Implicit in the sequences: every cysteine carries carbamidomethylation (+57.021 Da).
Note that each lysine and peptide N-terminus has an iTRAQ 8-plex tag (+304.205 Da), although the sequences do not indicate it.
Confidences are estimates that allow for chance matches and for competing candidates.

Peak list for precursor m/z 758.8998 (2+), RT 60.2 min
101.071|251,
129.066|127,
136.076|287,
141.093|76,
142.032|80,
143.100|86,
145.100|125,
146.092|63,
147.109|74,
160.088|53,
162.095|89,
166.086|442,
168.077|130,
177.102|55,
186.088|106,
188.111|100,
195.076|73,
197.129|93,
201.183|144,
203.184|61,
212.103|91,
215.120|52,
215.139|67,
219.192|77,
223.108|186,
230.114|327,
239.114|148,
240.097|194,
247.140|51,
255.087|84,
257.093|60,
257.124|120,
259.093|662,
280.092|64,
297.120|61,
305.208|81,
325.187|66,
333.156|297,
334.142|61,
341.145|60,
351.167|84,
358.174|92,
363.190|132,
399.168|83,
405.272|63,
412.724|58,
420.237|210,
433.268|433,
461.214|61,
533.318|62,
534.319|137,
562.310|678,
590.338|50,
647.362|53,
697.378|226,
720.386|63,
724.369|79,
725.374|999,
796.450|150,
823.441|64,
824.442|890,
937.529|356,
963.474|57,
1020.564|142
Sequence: QEYVLTQQGF
Confidence: confident
Mods: only the fixed ones
Chemical formula: C62[13C]7H105N16[15N]O21
Explained intensity: 63%
Cleavages seen: 8 of 9
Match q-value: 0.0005
Source protein: Protein-glutamine gamma-glutamyltransferase 2 (TGM2, P21980)
Protein's organism: Homo sapiens
Observed mass: 1515.785 Da
Peptide ends: one end was not made by the enzyme
Annotation:
101.071  Q immonium
136.076  Y immonium
166.086  y(1)
186.088  QG internal
197.129  LT-H2O internal
212.103  TQ-H2O internal
215.139  LT internal
223.108  y(2)
230.114  TQ internal
257.124  QQ internal
333.156  y(3)-H2O
334.142  y(3)-NH3
351.167  y(3)
358.174  TQQ internal
405.272  a(1)
433.268  b(1)
461.214  y(4)-H2O
534.319  a(2)
562.310  b(2)
697.378  a(3)
725.374  b(3)
796.450  a(4)
824.442  b(4)
937.529  b(5)
1020.564  b(6)-H2O

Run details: Organism(s): Homo sapiens. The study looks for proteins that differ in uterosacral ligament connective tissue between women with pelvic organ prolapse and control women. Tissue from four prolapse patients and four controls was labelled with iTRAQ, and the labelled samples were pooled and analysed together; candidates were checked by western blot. Sample conditions: material: uterosacral ligament connective tissue. Proteolysis: trypsin. The peptides were measured on Q Exactive.